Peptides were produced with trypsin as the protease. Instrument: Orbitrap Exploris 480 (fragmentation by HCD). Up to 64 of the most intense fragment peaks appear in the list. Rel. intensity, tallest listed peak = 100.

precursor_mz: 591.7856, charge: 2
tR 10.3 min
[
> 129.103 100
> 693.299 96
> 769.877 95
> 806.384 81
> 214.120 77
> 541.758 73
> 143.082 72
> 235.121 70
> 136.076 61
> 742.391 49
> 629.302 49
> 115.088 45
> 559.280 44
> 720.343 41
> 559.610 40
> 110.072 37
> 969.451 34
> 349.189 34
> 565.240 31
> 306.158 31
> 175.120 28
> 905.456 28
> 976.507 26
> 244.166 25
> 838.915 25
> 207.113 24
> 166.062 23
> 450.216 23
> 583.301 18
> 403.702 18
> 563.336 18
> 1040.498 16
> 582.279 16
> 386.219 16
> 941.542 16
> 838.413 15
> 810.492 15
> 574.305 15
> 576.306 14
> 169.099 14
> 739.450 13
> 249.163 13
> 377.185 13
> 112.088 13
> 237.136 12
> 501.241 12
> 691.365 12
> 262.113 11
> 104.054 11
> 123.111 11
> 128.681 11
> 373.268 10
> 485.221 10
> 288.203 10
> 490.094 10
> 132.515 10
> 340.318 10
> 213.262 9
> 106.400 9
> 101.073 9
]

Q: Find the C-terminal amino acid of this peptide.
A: The residue is arginine (R).

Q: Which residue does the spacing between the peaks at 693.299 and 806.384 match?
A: Spacing 113.085 -> leucine or isoleucine (L/I), residue mass 113.084.

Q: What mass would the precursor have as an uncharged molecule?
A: The value is 1181.557 Da, the product of (m/z − 1.00728) and 2.

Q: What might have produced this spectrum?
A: AAAYLQDQM[+15.9949]R
Confidence: very strong

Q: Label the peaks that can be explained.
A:
101.073 → immonium Q
104.054 → immonium M
112.088 → immonium R-NH3
115.088 → a(2)+
136.076 → immonium Y
143.082 → b(2)+
175.120 → y(1)+
214.120 → b(3)+
349.189 → a(4)+
377.185 → b(4)+
386.219 → y(3)-CH4SO+
403.702 → y(6)++
450.216 → y(3)+
485.221 → y(7)++
501.241 → y(4)-CH4SO+
565.240 → y(4)+
629.302 → y(5)-CH4SO+
693.299 → y(5)+
742.391 → y(6)-CH4SO+
806.384 → y(6)+
905.456 → y(7)-CH4SO+
969.451 → y(7)+
1040.498 → y(8)+